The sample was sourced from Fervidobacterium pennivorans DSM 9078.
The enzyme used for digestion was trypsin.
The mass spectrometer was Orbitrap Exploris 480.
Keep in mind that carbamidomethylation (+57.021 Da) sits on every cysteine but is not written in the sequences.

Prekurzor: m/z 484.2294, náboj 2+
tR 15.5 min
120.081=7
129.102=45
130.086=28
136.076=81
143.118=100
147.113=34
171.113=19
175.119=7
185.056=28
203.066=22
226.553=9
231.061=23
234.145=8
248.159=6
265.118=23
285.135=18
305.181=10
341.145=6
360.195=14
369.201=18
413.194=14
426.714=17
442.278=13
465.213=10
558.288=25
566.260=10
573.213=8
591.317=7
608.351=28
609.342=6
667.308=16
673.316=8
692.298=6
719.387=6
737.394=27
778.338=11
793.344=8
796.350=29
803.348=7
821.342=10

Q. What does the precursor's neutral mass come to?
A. The calculation (m/z − 1.00728) × 2 returns 966.444 Da.

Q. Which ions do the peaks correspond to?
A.
* 120.081 = Imm-F
* 129.102 = y1-H2O
* 130.086 = y1-NH3
* 147.113 = y1
* 203.066 = a2
* 231.061 = b2
* 248.159 = y2
* 360.195 = y6-H2O^2
* 369.201 = y6^2
* 426.714 = y7^2
* 608.351 = y5
* 719.387 = y6-H2O
* 737.394 = y6
* 793.344 = a7
* 821.342 = b7

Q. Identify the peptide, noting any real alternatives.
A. DDEGRFTK, 0.99

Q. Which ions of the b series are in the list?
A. b2 and b7.

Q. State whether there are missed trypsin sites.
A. Total missed: 1 (after R5).